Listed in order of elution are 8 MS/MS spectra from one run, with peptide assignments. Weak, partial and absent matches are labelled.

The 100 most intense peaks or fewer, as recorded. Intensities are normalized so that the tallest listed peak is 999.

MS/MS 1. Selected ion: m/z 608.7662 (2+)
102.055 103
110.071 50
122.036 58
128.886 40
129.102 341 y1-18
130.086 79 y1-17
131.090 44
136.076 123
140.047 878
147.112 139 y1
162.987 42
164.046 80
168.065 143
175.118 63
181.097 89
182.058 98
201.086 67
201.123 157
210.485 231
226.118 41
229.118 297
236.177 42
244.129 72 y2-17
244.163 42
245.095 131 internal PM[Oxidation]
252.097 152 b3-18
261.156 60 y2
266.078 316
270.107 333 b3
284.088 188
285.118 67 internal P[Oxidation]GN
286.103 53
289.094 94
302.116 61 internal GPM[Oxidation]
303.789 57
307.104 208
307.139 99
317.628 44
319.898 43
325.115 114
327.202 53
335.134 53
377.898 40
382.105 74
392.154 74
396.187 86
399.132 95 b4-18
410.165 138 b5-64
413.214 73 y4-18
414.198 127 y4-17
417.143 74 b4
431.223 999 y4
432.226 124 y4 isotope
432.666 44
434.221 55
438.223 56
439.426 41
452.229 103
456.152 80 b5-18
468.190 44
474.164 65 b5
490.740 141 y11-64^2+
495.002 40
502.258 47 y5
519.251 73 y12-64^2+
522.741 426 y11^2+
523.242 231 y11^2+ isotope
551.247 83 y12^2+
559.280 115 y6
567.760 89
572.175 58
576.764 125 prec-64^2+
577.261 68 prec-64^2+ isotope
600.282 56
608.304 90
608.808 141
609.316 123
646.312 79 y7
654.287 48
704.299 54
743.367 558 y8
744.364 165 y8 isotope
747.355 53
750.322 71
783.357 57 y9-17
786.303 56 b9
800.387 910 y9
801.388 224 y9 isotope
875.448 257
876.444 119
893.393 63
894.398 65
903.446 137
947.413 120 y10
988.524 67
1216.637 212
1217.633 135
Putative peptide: DGPM[Oxidation]GPSGAP[Oxidation]GNK (confidence 70%)

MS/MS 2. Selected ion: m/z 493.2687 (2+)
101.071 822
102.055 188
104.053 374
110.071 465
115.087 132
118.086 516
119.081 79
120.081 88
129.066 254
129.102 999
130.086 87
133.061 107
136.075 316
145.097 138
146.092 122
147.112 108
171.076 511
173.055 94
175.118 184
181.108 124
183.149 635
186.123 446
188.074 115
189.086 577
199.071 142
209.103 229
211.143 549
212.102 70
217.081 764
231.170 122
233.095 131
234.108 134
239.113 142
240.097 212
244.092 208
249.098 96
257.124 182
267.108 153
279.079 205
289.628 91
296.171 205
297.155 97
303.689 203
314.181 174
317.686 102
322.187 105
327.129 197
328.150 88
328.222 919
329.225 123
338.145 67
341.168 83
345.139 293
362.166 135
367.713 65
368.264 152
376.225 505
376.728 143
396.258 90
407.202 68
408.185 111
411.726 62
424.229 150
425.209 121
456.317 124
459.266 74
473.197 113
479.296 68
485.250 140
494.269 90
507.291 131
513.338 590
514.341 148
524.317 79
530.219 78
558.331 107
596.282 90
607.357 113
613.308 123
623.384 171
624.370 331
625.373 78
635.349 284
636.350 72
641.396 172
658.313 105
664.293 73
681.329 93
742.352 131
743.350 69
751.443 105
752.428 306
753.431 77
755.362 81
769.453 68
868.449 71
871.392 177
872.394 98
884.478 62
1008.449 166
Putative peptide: unknown

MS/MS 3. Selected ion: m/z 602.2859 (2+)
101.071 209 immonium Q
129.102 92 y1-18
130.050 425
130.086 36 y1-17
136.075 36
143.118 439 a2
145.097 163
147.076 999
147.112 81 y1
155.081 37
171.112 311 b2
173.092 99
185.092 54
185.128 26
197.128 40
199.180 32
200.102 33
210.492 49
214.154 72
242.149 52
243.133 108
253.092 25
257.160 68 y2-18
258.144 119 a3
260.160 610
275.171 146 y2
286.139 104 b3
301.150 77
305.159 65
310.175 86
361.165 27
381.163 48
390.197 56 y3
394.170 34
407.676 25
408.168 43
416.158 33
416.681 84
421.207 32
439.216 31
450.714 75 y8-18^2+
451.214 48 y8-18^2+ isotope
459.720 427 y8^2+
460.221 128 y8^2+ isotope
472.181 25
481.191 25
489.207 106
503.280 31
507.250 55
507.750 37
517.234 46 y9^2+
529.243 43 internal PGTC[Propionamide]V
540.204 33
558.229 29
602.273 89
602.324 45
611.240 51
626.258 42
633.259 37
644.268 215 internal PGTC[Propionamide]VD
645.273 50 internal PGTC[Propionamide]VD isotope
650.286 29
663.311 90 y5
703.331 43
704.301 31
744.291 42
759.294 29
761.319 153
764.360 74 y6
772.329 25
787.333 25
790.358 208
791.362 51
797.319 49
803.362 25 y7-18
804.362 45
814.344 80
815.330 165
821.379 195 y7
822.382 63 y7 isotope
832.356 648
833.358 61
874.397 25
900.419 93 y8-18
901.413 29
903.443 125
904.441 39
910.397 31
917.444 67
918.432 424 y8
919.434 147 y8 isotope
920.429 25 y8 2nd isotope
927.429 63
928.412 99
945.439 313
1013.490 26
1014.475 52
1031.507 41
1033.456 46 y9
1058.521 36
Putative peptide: GLDPGTC[Propionamide]VDQK (confidence 65%)

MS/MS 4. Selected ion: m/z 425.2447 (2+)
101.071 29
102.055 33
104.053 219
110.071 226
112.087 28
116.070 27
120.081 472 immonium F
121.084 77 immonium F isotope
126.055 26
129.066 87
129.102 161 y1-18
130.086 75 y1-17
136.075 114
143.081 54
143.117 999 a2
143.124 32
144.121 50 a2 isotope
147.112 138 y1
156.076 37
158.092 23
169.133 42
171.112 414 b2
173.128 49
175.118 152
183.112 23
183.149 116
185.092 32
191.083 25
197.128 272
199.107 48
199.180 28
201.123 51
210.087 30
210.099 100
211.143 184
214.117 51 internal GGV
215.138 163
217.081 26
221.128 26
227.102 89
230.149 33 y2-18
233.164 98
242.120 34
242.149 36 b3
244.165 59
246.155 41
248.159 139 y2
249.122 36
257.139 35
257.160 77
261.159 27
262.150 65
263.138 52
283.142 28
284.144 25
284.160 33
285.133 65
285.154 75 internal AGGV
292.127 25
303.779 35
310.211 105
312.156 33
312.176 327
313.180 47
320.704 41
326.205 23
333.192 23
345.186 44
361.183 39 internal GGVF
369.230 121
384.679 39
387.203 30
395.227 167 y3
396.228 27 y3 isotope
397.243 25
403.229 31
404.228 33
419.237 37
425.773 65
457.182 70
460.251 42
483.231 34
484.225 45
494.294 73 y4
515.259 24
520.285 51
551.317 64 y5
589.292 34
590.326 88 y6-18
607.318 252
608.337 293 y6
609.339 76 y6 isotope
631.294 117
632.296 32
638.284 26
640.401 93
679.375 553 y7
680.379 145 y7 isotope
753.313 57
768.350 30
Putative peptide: GLAGGVFTK (confidence 99%)

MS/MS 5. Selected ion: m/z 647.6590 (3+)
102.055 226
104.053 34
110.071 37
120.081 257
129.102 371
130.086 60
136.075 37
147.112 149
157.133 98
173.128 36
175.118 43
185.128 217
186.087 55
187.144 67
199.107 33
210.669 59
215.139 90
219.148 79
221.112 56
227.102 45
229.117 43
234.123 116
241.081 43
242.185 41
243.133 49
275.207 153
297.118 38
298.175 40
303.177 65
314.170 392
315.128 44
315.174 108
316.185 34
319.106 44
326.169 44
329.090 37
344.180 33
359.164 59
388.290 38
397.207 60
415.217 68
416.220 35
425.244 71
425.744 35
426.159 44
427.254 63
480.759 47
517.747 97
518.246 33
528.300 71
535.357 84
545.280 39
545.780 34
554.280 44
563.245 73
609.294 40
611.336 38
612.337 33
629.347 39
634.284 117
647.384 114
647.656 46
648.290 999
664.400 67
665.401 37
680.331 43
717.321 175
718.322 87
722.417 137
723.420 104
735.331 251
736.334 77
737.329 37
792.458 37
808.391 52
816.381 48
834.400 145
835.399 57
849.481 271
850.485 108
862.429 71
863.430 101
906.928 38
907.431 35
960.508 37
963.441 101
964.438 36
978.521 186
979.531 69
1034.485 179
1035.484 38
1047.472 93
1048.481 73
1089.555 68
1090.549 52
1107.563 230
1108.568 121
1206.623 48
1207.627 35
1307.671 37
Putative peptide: no confident match

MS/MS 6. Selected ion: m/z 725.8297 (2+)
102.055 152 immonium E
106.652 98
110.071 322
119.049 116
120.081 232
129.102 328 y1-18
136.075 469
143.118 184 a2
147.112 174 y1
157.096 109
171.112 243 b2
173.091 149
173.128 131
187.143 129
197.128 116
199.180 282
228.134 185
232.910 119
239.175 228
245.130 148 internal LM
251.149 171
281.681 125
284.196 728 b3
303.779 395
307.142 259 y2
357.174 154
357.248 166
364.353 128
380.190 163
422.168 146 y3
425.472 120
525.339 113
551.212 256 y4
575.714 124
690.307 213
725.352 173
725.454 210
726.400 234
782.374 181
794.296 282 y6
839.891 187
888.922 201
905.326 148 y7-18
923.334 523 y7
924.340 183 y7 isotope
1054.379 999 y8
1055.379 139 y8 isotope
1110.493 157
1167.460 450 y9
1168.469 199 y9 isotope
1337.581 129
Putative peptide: LGILMENEEDC[Carbamidomethyl]K (confidence 99%)

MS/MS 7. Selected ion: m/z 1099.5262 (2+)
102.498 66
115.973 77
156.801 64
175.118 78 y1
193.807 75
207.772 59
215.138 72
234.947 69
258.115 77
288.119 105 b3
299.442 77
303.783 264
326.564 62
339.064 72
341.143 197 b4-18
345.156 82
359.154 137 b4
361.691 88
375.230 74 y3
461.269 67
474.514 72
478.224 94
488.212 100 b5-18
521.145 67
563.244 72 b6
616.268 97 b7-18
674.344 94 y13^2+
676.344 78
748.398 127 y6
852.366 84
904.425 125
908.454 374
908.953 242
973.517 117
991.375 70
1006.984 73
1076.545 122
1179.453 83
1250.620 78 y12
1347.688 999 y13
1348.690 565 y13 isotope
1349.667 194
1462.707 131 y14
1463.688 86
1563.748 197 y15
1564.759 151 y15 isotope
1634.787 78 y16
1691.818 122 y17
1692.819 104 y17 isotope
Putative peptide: DATAFGATN[Deamidated]PSSGTAVLMETVR as its M+1 isotope (confidence 90%)

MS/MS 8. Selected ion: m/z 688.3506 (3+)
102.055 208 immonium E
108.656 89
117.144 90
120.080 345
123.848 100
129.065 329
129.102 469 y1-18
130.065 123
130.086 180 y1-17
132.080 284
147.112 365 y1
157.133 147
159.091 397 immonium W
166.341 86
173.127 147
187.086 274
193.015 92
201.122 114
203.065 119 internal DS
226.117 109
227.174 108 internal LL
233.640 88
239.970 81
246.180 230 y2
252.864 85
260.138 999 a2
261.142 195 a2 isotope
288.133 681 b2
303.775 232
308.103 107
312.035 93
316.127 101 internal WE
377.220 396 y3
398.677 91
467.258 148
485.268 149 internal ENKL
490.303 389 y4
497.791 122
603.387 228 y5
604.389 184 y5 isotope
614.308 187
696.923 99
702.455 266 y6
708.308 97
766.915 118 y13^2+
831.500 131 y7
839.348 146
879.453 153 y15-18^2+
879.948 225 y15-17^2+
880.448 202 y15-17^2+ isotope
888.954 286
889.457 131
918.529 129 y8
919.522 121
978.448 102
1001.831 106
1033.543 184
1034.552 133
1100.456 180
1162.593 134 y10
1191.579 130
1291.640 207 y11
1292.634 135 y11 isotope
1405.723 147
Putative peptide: TWENKLEEDSEVLLMVK (confidence 99%)

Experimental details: The origin of the sample is Actinia fragacea. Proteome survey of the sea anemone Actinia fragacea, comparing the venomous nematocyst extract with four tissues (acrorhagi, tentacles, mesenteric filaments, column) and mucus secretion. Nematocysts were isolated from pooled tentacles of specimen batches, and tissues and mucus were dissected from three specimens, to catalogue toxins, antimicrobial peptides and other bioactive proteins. Experimental condition: extract: SDT buffer protein extract, trypsin digest. Protein cleavage by trypsin. Note that the data were acquired on Q Exactive HF with HCD fragmentation.